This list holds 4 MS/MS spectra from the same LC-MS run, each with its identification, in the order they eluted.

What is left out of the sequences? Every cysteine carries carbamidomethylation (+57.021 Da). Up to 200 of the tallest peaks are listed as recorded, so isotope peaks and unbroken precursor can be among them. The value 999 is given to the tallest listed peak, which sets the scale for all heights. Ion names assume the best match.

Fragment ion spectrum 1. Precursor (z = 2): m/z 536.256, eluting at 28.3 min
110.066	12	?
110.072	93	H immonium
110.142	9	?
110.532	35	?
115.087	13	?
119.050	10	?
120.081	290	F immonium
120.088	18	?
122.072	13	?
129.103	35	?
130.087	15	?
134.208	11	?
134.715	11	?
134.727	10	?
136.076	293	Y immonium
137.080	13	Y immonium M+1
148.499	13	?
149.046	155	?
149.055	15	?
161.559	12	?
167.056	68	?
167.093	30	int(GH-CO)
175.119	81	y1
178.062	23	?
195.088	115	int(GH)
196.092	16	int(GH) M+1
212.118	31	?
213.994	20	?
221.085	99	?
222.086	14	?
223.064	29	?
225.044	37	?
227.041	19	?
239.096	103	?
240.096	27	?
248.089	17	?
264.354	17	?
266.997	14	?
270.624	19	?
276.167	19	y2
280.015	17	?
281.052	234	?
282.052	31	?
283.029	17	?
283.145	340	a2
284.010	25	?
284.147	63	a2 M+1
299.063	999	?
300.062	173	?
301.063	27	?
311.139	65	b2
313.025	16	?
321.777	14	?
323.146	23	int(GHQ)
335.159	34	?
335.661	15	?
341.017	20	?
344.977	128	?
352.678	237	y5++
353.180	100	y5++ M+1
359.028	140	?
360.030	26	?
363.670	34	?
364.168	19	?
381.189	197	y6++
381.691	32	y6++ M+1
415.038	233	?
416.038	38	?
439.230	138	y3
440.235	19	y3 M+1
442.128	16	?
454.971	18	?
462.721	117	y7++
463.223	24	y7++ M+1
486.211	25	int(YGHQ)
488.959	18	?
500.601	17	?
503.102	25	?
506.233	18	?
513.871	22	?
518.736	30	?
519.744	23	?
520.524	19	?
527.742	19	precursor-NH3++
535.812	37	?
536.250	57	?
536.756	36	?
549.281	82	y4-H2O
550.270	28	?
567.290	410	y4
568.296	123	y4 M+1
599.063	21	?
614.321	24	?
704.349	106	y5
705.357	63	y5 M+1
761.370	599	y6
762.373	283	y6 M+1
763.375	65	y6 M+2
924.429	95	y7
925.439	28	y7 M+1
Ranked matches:
1. FYGHQYTR (prob. 99%)
Protein: 1-phosphatidylinositol 3-phosphate 5-kinase (PIKFYVE, Q9Y2I7)
Observed mass: 1070.497 Da

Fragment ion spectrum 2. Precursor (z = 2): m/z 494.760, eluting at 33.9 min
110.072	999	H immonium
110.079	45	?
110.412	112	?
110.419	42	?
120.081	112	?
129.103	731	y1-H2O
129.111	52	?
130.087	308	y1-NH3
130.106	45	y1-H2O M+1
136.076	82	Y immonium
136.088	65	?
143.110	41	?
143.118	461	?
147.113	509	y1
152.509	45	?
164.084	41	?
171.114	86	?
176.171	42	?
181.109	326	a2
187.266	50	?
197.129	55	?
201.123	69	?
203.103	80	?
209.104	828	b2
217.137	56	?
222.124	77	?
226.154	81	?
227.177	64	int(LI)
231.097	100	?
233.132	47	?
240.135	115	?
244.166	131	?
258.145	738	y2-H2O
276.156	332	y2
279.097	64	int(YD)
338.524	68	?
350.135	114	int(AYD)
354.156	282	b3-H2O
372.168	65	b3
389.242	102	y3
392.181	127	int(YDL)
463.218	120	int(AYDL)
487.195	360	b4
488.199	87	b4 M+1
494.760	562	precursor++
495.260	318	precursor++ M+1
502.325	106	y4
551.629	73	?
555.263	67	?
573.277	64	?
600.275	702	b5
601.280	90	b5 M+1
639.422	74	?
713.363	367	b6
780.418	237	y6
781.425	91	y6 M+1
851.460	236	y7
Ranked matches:
1. HAYDLIQ(+0.98)K (prob. 99%)
Protein: Protein VAC14 homolog (VAC14, Q08AM6)
Observed mass: 987.505 Da

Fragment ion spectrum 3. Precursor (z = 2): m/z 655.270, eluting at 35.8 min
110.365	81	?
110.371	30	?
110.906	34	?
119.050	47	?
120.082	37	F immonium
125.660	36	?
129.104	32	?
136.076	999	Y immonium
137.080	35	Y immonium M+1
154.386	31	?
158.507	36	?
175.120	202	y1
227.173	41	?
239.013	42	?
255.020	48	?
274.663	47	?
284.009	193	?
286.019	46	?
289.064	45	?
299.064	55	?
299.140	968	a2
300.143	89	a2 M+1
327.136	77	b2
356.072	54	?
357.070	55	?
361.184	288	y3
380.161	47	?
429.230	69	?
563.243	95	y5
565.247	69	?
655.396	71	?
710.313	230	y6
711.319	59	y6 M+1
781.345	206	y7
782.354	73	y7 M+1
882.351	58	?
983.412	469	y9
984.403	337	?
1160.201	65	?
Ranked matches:
1. YYSN(+0.98)AFSDADR (prob. 99%)
Protein: Polyphosphoinositide phosphatase (FIG4, Q92562)
Observed mass: 1308.525 Da

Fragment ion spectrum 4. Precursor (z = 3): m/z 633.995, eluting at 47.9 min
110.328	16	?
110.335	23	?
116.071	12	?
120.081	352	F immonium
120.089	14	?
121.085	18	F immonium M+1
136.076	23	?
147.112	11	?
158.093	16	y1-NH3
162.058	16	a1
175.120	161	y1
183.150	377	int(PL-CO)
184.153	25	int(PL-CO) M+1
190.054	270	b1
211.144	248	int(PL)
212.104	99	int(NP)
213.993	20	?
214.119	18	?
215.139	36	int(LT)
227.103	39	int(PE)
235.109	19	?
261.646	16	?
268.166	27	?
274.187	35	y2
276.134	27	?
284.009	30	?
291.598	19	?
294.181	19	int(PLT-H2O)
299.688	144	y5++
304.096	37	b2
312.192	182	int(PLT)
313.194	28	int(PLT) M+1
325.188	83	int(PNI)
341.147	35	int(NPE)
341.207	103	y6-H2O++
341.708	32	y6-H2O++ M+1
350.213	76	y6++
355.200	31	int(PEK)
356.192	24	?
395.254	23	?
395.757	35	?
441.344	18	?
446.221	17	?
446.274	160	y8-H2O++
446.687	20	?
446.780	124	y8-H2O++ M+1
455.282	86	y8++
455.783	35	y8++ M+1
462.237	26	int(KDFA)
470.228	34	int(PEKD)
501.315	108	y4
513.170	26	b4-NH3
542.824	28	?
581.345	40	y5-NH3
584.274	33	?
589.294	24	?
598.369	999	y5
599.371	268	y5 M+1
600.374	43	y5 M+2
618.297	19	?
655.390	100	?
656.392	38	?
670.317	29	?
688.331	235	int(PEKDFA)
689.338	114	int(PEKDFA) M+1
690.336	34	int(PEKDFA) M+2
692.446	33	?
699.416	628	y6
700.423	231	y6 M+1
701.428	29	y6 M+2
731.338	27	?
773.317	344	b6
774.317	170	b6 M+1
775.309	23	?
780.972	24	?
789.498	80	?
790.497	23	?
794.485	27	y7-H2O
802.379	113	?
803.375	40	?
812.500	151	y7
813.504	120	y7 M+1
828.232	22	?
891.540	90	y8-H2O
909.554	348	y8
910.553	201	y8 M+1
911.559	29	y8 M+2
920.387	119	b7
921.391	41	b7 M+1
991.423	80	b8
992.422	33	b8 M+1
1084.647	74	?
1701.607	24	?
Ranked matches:
1. (+42.01)-M(+15.99)NPEKDFAPLTPNIVR (prob. 99%)
Protein: Protein VAC14 homolog (VAC14, Q08AM6)
Observed mass: 1898.963 Da

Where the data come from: Sample origin: Homo sapiens. Protease for the digest: trypsin. The experiment used HCD for fragmentation.